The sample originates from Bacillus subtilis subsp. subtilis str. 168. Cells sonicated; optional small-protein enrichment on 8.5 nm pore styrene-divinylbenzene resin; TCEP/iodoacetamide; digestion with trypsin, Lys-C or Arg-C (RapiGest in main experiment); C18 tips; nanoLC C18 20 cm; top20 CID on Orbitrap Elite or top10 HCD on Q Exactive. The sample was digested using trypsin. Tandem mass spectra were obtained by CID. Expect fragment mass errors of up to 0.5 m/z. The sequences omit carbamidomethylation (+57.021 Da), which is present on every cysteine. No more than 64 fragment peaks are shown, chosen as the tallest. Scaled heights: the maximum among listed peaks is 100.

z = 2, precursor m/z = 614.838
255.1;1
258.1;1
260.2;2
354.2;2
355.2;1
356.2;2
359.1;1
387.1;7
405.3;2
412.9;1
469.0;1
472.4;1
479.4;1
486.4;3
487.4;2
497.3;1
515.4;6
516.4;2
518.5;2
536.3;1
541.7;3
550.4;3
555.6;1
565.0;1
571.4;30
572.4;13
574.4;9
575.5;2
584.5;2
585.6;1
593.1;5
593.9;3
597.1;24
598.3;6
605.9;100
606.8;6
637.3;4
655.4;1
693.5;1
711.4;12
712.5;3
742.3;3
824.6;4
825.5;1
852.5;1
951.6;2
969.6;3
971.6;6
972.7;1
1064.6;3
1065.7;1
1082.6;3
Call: EQFLHSAGVLK, near certain
Modified residues: none
Formula: C56H89N15O16
Monoisotopic mass: 1227.6612 Da
From protein: L-lactate dehydrogenase (ldh, P13714)
Organism: Bacillus subtilis
Precursor neutral mass: 1227.661 Da
Peaks accounted for: 605.9 = parent-H2O++ | 711.4 = y7 | 574.4 = y6 | 971.6 = y9 | 824.6 = y8 | 637.3 = b5-H2O | 742.3 = b6 | 486.4 = y9++ | 712.5 = y7 M+1 | 1064.6 = b10-H2O | 550.4 = y10++ | 969.6 = b9 | 356.2 = y7++ | 951.6 = b9-H2O | 405.3 = b3 | 260.2 = y2 | 575.5 = y6 M+1 | 972.7 = y9 M+1 | 825.5 = y8 M+1 | 655.4 = b5